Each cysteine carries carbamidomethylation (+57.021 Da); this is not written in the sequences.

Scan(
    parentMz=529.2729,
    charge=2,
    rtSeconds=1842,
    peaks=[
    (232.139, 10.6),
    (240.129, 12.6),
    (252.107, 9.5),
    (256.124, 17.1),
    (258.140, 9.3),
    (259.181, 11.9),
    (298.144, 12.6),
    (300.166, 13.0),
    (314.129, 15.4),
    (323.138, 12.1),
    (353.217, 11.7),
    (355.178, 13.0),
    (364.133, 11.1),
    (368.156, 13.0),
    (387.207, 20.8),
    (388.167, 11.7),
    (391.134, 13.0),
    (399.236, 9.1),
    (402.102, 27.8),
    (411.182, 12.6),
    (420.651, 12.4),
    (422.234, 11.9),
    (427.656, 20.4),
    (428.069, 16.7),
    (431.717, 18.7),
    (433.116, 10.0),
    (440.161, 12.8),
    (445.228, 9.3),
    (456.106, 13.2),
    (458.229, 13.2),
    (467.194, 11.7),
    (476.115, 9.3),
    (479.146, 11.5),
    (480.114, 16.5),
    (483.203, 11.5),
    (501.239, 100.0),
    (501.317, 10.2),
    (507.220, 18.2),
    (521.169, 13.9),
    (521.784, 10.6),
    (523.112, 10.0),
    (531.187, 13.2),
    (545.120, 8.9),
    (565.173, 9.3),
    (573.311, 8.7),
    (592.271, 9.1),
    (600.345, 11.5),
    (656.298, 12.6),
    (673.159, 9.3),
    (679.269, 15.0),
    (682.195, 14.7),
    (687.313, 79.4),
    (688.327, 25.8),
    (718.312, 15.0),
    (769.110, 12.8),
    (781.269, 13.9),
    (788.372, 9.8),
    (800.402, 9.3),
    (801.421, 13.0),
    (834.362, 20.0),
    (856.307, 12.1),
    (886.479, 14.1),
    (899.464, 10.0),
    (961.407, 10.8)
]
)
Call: SAVLWPGDGR - 99%
Formula: C47H72N14O14
Precursor mass error: -3.8 ppm
Share of listed intensity explained: 26%
Source protein: TonB dependent receptor (CCNA_03615, A0A0H3CDK2)
Residues: 667-676
Species: Caulobacter vibrioides
Measured neutral mass: 1056.531 Da
Residues whose order the peaks leave open: S1-A2, P6-D8, G9-R10
Interpreted peaks:
232.139  y2
240.129  b3-H2O
258.140  b3
353.217  b4-H2O
399.236  int VLW
501.239  y5
687.313  y6
800.402  y7
899.464  y8

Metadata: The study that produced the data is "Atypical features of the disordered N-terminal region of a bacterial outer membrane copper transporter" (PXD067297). Sample species: Caulobacter vibrioides NA1000. Recorded for this sample: strain: NA1000; medium: PYE. The proteins were cleaved with trypsin. The experiment used timsTOF Pro as its mass spectrometer.